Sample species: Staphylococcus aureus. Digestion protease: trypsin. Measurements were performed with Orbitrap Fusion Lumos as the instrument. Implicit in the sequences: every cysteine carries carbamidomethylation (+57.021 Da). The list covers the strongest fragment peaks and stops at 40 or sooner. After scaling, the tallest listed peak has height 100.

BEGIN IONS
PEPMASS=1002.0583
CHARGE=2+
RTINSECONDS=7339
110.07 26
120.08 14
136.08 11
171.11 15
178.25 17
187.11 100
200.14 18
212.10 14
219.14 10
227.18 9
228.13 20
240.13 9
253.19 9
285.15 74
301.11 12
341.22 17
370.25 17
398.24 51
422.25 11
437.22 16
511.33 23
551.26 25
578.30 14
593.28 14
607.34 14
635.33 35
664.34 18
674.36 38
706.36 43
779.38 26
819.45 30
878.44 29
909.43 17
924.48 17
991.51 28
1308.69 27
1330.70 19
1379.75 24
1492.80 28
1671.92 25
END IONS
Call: GINIIIAGAGGAAHLPGMVASL - strong, 85%
Modified residues: none
Molecular formula: C89H151N25O25S
Theoretical neutral mass: 2002.1034 Da
Share of listed intensity explained: 34%
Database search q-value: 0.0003
Protein's organism: Staphylococcus aureus
Neutral mass: 2002.102 Da
Cleavage: one end was not made by the enzyme
Order not shown by the fragments: G1-I2, I6-A7, G8-L15, P16-A20, S21-L22
Peak labels: 110.07 (imm. H), 171.11 (b2), 219.14 (y2), 285.15 (b3), 341.22 (internal-INI), 370.25 (a4), 398.24 (b4), 511.33 (b5), 674.36 (y7), 1308.69 (y15), 1492.80 (y17)